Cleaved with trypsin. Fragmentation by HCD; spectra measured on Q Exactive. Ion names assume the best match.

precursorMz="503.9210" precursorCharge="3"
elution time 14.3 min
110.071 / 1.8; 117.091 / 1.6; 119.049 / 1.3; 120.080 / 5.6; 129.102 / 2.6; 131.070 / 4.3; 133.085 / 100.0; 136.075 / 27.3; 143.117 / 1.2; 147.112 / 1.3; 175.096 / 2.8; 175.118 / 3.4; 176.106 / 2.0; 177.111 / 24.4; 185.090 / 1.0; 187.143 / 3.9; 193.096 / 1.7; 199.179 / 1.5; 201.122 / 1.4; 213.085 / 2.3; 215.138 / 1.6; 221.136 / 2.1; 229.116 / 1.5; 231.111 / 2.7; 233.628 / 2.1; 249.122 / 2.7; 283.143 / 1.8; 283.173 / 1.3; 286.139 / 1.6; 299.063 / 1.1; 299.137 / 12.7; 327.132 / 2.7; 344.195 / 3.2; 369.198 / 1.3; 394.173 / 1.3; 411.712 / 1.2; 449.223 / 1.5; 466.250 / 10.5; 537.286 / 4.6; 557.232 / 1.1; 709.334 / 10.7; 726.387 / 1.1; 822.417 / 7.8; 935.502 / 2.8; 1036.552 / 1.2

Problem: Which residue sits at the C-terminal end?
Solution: R (arginine).

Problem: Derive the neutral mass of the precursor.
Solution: Taking the proton mass 1.00728 off the m/z and then multiplying by 3 gives 1508.741 Da.

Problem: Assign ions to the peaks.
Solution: [(175.118, "y1"), (369.198, "y3"), (466.250, "y4"), (233.628, "y4^2"), (537.286, "y5"), (709.334, "y6"), (822.417, "y7"), (411.712, "y7^2"), (935.502, "y8"), (1036.552, "y9"), (327.132, "b2"), (449.223, "y4-NH3"), (557.232, "b4-H2O"), (299.137, "a2"), (110.071, "immonium H"), (120.080, "immonium F"), (136.075, "immonium Y")]

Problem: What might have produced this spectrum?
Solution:
1. YYFTIID[Carbamidomethyl]APGHR, probability 0.90

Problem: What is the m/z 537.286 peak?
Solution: Peak at m/z 537.286, assigned y5: the last 5 residues (APGHR), charge 1+.